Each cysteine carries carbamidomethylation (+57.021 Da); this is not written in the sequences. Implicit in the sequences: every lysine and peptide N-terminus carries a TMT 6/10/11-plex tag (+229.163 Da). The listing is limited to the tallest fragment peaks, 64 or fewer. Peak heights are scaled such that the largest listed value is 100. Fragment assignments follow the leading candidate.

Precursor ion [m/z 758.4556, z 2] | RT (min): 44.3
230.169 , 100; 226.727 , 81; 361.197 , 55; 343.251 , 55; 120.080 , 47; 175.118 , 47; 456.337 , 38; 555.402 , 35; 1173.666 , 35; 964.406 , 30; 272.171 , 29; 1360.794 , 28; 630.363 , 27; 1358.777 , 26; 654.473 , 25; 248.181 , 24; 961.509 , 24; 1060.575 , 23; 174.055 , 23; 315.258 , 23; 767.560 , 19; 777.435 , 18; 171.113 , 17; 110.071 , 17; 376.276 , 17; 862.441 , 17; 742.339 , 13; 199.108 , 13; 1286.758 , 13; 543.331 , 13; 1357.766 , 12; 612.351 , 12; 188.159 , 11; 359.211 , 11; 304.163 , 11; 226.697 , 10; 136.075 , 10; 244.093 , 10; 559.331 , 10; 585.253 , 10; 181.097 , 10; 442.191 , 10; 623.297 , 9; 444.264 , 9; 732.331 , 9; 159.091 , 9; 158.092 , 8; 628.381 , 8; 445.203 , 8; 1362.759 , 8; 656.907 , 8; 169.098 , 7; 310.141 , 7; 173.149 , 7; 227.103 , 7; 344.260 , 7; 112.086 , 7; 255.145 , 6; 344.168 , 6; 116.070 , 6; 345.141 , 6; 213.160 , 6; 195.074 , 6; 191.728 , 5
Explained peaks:
* 175.118 = y(1) +R
* 304.163 = y(2) +E
* 862.441 = y(8)
* 961.509 = y(9) +V
* 1060.575 = y(10) +V
* 1173.666 = y(11) +I
* 343.251 = b(1) +L
* 456.337 = b(2) +I
* 555.402 = b(3) +V
* 654.473 = b(4) +V
* 767.560 = b(5) +I
* 158.092 = y(1)-NH3
* 585.253 = y(6)-NH3
* 732.331 = y(7)-NH3
* 315.258 = a(1)
* 244.093 = internal GGE
* 112.086 = Imm-R-NH3
* 120.080 = Imm-F
* 230.169 = whole tag
* 344.260 = b(1) 13C
Possible sequences:
1. LIVVIFPSGGER (confident)
Elemental formula: C68[13C]4H119N16[15N]O18
Precursor error: -3.8 ppm
Cleavages seen: 7 of 11
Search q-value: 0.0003
Neutral mass: 1514.897 Da

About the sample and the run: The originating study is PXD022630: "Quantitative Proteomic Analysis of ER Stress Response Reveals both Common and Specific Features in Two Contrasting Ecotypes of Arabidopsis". The sample was taken from Arabidopsis thaliana. Protease for the digest: trypsin. Instrument: Q Exactive, HCD.